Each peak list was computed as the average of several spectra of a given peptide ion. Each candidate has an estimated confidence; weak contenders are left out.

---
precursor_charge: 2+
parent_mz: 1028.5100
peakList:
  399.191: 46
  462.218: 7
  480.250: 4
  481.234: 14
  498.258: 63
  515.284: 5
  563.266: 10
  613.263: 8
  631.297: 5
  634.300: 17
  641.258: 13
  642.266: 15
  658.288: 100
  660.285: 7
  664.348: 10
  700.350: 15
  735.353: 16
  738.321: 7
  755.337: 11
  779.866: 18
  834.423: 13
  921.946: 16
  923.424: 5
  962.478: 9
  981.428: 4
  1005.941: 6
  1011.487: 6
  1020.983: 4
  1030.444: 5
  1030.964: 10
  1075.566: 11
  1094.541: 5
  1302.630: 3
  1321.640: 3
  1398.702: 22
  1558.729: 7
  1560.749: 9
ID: NVNAVC[+57.0215]PPELQVTATGSGGGK
Conf.: 0.99
Mods: carbamidomethylation on C6
Calculated monoisotopic mass: 2055.0055 Da
Share of listed intensity explained: 80%
Annotated peaks:
462.218 y_6
563.266 y_7
634.300 y_8
735.353 y_9
834.423 y_10
962.478 y_11
1075.566 y_12
1398.702 y_15
1558.729 y_16
779.866 y_16^2+
921.946 y_19^2+
399.191 b_4
498.258 b_5
658.288 b_6
755.337 b_7
981.428 b_9
1321.640 b_12
480.250 b_5-H2O
481.234 b_5-NH3
641.258 b_6-NH3
738.321 b_7-NH3
664.348 int. PPELQV

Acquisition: The sample is from Zea mays. The data were collected using CID fragmentation.